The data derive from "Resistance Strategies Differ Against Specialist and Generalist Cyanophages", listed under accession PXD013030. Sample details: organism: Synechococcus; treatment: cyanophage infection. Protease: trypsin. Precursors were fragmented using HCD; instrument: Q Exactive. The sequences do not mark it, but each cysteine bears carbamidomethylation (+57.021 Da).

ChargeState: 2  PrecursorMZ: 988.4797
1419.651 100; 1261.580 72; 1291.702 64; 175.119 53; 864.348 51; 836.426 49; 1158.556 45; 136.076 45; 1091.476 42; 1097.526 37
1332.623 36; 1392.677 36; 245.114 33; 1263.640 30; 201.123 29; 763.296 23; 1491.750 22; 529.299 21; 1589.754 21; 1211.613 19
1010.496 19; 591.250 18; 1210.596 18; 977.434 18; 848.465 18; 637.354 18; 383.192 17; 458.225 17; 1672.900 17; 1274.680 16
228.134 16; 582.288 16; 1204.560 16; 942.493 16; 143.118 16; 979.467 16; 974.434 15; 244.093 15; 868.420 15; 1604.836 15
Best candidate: VTGEGISAGLNITGDDWDR, probability 90%
Molecular formula: C83H130N24O32
Monoisotopic mass: 1974.9283 Da
Mass error: +8.4 ppm
Share of listed intensity explained: 45%
Bond coverage: 12 of 18
Observed mass: 1974.945 Da
Fragment matches:
175.119  y1
591.250  y4
763.296  y6
864.348  y7
977.434  y8
1091.476  y9
1204.560  y10
1261.580  y11
1332.623  y12
1419.651  y13
1589.754  y15
201.123  b2
979.467  precursor-H2O 2+
228.134  int LN
244.093  int GEG